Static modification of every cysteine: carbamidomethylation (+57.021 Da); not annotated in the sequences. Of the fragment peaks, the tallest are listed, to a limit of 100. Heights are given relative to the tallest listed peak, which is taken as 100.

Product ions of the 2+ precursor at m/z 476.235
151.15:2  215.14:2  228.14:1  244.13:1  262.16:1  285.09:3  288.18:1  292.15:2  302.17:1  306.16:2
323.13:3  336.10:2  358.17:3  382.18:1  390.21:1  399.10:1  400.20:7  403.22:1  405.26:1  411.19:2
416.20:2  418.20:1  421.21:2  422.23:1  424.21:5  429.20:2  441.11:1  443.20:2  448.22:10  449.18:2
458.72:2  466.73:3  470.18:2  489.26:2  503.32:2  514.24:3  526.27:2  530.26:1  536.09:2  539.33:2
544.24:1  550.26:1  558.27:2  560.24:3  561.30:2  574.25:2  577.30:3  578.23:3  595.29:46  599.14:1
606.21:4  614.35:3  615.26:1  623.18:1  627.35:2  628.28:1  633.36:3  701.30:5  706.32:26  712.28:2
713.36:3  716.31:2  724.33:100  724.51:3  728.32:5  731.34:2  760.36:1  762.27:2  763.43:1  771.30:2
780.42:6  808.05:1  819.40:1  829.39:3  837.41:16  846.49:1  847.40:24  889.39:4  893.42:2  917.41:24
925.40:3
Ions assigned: y3 at 448.22, y4 at 595.29, y5 at 724.33, y6 at 837.41, b2 at 228.14, y2-H2O at 244.13, y5-H2O at 706.32, y6-H2O at 819.40, int FWD at 449.18
Candidate peptides:
  NLEFWDK, probability 95%
Matched intensity: 50%; Bonds covered: 4 of 6; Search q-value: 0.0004

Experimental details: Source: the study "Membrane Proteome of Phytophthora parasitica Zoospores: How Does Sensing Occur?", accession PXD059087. Sample organism: Phytophthora nicotianae. Sample details: material: zoospore flagella membrane fraction; time: zoospore stage; medium: V8 liquid medium, then 2% water agar for 7 days, zoospores released in water; extract: membrane-enriched (Mem-PER), SDS-PAGE gel band in-gel tryptic digest. Enzyme used for proteolysis: trypsin. The spectra were recorded on timsTOF Pro.